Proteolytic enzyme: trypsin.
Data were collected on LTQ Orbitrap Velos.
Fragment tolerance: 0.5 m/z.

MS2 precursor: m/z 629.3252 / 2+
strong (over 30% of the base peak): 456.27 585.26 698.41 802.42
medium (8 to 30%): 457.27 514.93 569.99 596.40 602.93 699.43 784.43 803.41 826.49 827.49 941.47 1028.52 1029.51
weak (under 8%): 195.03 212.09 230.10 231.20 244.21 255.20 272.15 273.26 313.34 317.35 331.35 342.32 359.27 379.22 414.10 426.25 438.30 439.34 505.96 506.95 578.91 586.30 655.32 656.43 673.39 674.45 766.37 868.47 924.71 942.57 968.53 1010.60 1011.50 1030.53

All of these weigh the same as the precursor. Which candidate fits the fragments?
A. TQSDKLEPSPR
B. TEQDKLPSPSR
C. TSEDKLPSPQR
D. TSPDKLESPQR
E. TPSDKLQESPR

It is A, TQSDKLEPSPR. b and y ion matches: 15 for A, 6 for B, 2 for C, 1 for D and 3 for E.

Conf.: 0.99
Labelled peaks: 212.09 [b2-H2O+] | 230.10 [b2+] | 255.20 [y2-NH3+] | 272.15 [y2+] | 359.27 [y3+] | 414.10 [b4-H2O+] | 438.30 [y4-H2O+] | 456.27 [y4+] | 457.27 [y4+ isotope] | 514.93 [y9++] | 569.99 [y10-H2O++] | 578.91 [y10++] | 585.26 [y5+] | 586.30 [y5+ isotope] | 655.32 [b6-H2O+] | 673.39 [b6+] | 674.45 [b6+ isotope] | 698.41 [y6+] | 699.43 [y6+ isotope] | 784.43 [b7-H2O+] | 802.42 [b7+] | 803.41 [b7+ isotope] | 826.49 [y7+] | 827.49 [y7+ isotope] | 941.47 [y8+] | 942.57 [y8+ isotope] | 1010.60 [y9-H2O+] | 1028.52 [y9+] | 1029.51 [y9+ isotope]